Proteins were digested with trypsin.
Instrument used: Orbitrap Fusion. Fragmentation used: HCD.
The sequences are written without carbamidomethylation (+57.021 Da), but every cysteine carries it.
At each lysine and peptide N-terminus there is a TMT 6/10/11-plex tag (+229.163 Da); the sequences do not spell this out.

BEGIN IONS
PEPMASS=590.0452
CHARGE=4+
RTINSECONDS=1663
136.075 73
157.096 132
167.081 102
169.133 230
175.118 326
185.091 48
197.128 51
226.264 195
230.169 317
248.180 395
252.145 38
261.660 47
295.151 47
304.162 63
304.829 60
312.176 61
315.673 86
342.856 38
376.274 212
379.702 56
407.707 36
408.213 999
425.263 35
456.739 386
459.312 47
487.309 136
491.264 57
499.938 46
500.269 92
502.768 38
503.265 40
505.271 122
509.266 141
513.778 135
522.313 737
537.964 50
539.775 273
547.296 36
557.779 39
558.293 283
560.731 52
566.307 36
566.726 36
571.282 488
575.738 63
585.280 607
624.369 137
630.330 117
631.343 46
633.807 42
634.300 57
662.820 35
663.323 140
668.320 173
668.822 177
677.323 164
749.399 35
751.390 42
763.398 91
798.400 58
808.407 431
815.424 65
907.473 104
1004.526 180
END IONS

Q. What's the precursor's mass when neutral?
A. M = (m/z − 1.00728) × 4 = 2356.152 Da.

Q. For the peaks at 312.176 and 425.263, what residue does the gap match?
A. The gap amounts to 113.087; the matching residue is leucine or isoleucine (L/I) at residue mass 113.084.

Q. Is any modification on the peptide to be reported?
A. No reportable modification.

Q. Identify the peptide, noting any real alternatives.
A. REDQGPPCPSPVGGGDPLHR (prob. 99%)

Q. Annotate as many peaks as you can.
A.
m/z 157.096: internal VG
m/z 167.081: internal PS-H2O
m/z 169.133: internal PV-CO
m/z 175.118: y1
m/z 185.091: internal PS
m/z 197.128: internal PV
m/z 230.169: cleaved tag
m/z 261.660: y4 2+
m/z 295.151: y2-NH3
m/z 312.176: y2
m/z 315.673: b3 2+
m/z 379.702: b4 2+
m/z 408.213: b5 2+
m/z 425.263: y3
m/z 456.739: b6 2+
m/z 502.768: y10 2+
m/z 503.265: y10 2+ iso1
m/z 505.271: b7 2+
m/z 522.313: y4
m/z 585.280: b8 2+
m/z 633.807: b9 2+
m/z 668.320: b10-H2O 2+
m/z 668.822: b10-H2O 2+ iso1
m/z 677.323: b10 2+
m/z 751.390: y7
m/z 798.400: b5-NH3
m/z 808.407: y8
m/z 815.424: b5
m/z 907.473: y9
m/z 1004.526: y10

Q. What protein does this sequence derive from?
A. Polycystin-2 (PKD2, Q13563), residues 157 to 176.